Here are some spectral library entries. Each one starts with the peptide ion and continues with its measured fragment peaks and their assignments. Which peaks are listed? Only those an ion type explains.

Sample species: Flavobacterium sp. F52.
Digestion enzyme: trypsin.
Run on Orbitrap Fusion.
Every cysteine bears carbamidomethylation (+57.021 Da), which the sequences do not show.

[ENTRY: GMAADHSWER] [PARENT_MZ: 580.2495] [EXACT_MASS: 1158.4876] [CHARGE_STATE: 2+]
mz, relative abundance, label
304.163, 0.07, y2
357.671, 0.15, y5++
415.183, 0.18, y6++
441.693, 0.07, y7-H2O++
450.701, 0.40, y7++
477.711, 0.09, y8-NH3++
486.216, 0.64, y8++
490.238, 0.25, y3
551.737, 0.15, y9++
552.238, 0.17, y9++ isotope
555.233, 0.08, a6
571.244, 0.12, parent-H2O++
577.272, 0.82, y4
583.227, 0.11, b6
670.257, 0.07, b7
696.316, 0.07, y5-H2O
714.329, 1.00, y5
829.355, 0.62, y6
900.394, 0.46, y7
971.430, 0.69, y8
END
Probability correct: 99%